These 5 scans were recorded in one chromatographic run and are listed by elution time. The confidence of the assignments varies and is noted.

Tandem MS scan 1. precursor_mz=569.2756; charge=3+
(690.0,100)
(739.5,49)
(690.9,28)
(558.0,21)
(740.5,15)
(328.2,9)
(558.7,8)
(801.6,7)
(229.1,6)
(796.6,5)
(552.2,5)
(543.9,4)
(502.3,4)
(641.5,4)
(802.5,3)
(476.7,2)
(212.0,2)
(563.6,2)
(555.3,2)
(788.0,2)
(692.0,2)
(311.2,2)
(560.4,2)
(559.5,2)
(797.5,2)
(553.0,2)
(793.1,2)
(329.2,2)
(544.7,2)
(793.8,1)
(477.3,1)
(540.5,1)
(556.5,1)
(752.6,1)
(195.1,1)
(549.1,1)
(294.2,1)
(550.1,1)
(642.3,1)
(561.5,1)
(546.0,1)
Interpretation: NNVPATYTYDEYKK
Reliability: 0.90
Elemental formula: C77H112N18O26
Monoisotopic mass: 1704.7995 Da
Intensity explained: 57%
Precursor neutral mass: 1704.805 Da
Fragment ions: y_8^2+ at 555.3, y_10^2+ at 641.5, y_11^2+ at 690.0, y_12^2+ at 739.5, y_13^2+ at 796.6, b_2 at 229.1, b_3 at 328.2, b_2-17 at 212.0

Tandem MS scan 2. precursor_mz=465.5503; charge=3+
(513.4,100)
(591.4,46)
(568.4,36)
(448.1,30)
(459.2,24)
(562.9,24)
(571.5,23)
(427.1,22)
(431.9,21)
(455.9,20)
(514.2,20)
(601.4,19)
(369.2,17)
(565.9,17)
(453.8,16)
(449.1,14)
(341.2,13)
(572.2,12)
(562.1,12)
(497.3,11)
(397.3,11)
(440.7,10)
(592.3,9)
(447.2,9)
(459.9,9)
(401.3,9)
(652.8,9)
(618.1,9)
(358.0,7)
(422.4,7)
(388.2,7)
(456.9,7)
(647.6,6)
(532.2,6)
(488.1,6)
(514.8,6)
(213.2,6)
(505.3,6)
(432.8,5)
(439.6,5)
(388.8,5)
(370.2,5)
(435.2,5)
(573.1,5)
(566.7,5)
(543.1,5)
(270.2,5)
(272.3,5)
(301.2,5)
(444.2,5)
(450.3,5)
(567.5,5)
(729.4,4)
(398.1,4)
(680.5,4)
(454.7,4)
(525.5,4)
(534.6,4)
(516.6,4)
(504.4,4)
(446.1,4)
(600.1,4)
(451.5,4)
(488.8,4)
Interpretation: unidentified
Precursor neutral mass: 1393.629 Da

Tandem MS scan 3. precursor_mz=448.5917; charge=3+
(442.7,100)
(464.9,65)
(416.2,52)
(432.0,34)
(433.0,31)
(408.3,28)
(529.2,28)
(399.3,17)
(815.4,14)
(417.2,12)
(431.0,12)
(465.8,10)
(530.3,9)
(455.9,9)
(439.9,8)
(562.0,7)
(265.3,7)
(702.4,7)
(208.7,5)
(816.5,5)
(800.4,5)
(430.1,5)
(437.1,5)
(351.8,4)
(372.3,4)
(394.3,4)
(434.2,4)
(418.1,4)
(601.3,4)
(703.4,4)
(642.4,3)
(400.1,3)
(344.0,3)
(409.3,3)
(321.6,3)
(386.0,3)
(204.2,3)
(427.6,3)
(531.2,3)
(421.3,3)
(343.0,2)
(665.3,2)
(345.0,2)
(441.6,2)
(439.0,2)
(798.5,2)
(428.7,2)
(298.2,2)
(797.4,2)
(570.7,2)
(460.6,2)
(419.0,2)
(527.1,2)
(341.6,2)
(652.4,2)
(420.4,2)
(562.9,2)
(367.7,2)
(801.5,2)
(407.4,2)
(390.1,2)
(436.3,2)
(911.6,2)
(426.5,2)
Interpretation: KFPLDTLIPDGK
Reliability: 0.99
Elemental formula: C63H102N14O18
Monoisotopic mass: 1342.7497 Da
Intensity explained: 64%
Precursor neutral mass: 1342.753 Da
Fragment ions: y_2 at 204.2, y_4 at 416.2, y_5 at 529.2, y_6 at 642.4, y_7^2+ at 372.3, b_5 at 601.3, b_6 at 702.4, b_6^2+ at 351.8, b_7 at 815.4, b_7^2+ at 408.3, b_8^2+ at 464.9, b_8-18^2+ at 455.9, b_7-18^2+ or y_4-17 at 399.3, prec-18^3+ at 442.7, y_4 iso1 at 417.2, y_5 iso1 at 530.3, b_6 iso1 at 703.4, b_7 iso1 at 816.5

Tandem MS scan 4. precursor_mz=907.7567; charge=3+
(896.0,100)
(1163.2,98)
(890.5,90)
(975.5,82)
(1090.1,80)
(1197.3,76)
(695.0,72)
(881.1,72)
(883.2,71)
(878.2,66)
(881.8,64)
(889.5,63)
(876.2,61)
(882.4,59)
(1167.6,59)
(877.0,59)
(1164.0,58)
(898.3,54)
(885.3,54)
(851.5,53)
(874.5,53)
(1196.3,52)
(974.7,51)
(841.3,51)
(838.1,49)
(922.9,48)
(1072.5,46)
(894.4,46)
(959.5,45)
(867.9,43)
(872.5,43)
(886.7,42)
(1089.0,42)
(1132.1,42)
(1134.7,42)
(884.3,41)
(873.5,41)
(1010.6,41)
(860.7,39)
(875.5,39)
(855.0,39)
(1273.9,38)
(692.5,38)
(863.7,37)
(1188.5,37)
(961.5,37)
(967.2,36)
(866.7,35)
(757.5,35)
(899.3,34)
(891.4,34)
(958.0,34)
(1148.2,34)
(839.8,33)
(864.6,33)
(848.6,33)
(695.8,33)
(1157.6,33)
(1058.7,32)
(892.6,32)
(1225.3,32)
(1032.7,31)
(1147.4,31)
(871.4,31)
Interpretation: VC[Carbamidomethyl]QSNLAWSGTEPTC[Carbamidomethyl]AAMNVNVGVR
Reliability: 0.90
Elemental formula: C112H181N35O38S3
Monoisotopic mass: 2720.2469 Da
Intensity explained: 12%
Precursor neutral mass: 2720.248 Da
Fragment ions: y_7 at 757.5, y_9 at 959.5, y_13^2+ at 695.0, y_19^2+ at 1010.6, y_22^2+ at 1167.6, b_22^2+ at 1196.3, y_17^2+ or b_16^2+ at 881.8

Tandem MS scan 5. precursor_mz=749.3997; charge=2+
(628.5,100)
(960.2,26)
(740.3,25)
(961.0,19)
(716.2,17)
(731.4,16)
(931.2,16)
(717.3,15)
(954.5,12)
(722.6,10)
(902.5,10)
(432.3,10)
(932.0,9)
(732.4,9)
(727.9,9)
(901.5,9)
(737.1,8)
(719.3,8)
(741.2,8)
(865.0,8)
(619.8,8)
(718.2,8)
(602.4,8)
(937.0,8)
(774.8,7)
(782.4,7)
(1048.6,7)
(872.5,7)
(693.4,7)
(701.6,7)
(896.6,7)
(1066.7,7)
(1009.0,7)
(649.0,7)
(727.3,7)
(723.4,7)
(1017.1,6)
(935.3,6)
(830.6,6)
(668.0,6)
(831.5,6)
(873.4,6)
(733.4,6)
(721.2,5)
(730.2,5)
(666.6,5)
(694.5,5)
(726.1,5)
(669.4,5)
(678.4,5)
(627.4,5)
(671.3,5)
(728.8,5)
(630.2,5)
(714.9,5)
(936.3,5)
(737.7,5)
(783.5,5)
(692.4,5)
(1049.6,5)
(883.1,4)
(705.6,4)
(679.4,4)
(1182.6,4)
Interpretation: ELPQEALDGLGSLR
Reliability: 0.90
Elemental formula: C64H108N18O23
Monoisotopic mass: 1496.7835 Da
Intensity explained: 30%
Precursor neutral mass: 1496.785 Da
Fragment ions: y_4 at 432.3, y_6 at 602.4, y_8 at 830.6, y_9 at 901.5, y_12^2+ at 628.5, b_8 at 896.6, b_10 at 1066.7, b_10-18 at 1048.6, prec-18^2+ at 740.3

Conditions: Taxon: Homo sapiens. Sample details: material: epiretinal membrane; clinical group: idiopathic epiretinal membrane. Proteins were proteolysed with trypsin. The fragmentation method was CID, and the measurements were made on Orbitrap Fusion. Fragment tolerance: 0.5 m/z.